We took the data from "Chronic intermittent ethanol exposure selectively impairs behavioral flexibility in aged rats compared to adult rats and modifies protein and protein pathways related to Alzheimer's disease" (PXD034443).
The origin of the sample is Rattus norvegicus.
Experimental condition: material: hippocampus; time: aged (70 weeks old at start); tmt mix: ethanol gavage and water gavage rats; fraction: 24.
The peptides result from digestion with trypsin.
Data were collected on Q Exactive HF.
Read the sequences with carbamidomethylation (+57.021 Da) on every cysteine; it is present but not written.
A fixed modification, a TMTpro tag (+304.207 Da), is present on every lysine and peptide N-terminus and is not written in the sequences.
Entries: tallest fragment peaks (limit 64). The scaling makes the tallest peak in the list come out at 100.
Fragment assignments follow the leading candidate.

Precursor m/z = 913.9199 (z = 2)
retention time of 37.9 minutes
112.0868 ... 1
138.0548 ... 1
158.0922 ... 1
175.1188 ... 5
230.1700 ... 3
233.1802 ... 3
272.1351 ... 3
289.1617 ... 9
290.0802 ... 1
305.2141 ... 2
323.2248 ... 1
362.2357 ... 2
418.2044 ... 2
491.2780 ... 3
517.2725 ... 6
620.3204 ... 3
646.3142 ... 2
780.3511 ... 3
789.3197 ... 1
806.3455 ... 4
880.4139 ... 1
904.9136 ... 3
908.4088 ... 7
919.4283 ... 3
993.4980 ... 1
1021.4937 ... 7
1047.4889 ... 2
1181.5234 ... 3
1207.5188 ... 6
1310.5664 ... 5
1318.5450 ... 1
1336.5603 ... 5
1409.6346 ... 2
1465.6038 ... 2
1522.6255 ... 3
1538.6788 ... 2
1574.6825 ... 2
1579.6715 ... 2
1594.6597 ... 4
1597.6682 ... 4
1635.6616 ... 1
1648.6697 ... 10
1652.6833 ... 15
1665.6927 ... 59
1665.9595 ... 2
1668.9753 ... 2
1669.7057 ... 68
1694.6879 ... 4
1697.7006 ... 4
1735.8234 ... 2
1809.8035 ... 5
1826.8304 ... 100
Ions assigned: [(175.12, "y1 +R"), (289.16, "y2 +N"), (418.20, "y3 +E"), (517.27, "y4 +V"), (646.31, "y5 +E"), (806.35, "y6 +C"), (919.43, "y7 +L"), (1047.49, "y8 +Q"), (1207.52, "y9 +C"), (1336.56, "y10 +E"), (1465.60, "y11 +E"), (362.24, "b1 +G"), (491.28, "b2 +E"), (620.32, "b3 +E"), (780.35, "b4 +C"), (908.41, "b5 +Q"), (1021.49, "b6 +L"), (1181.52, "b7 +C"), (1310.57, "b8 +E"), (1409.63, "b9 +V"), (1538.68, "b10 +E"), (158.09, "y1-NH3"), (272.14, "y2-NH3"), (789.32, "y6-NH3"), (1318.55, "y10-H2O"), (880.41, "a5"), (993.50, "a6"), (904.91, "parent-H2O^2"), (1826.83, "parent"), (112.09, "imm(R-NH3)"), (305.21, "whole tag")]
Interpretation: GEECQLCEVENR - 99%
Elemental formula: C66[13C]7H120N20[15N]2O28S2
Monoisotopic mass: 1825.8259 Da
Mass error: -0.4 ppm
Intensity explained: 50%
Bonds covered: 11 of 11
From protein: Attractin (Atrn, Q99J86)
Taxon: Rattus norvegicus